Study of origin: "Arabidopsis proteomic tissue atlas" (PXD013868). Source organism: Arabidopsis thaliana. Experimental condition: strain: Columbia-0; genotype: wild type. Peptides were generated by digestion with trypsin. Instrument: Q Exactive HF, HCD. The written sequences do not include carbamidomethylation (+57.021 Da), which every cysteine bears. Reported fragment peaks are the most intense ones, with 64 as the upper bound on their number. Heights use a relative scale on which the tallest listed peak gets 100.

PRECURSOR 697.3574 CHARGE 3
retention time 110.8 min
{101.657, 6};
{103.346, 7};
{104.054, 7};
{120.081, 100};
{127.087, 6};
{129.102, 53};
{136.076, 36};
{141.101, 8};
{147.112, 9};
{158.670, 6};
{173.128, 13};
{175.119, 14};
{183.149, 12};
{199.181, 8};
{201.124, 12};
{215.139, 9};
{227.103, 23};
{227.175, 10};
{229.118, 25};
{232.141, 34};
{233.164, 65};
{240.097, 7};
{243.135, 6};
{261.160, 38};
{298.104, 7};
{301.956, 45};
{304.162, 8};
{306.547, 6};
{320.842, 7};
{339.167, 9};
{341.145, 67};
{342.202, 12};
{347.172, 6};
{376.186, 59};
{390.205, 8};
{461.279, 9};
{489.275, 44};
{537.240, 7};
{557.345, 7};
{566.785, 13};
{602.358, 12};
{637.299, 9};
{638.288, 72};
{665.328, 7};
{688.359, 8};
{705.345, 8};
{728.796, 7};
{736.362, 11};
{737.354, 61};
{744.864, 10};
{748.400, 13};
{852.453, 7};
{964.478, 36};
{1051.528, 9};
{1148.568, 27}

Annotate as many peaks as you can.
120.081: immonium F, 638.288: y5, 341.145: int. PEN, 233.164: a2, 737.354: y6, 376.186: b3, 489.275: b4, 261.160: b2, 964.478: y9, 232.141: y2, 1148.568: y11, 229.118: int. LD, 227.103: int. PE, 175.119: y1, 173.128: int. VT-28, 342.202: int. LDL, 201.124: int. VT, 602.358: b5, 744.864: y14^2+, 227.175: int. LL, 1051.528: y10, 461.279: a4, 199.181: int. LL-28, 537.240: y4, 347.172: y3

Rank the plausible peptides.
FLDLLPENPSGGLVTW[Trp->Kynurenin]DGR, fairly high

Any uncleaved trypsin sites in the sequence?
Count: 0.

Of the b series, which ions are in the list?
b2, b3, b4 and b5.

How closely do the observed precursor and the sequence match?
+1.1 ppm, based on a calculated m/z of 697.3566.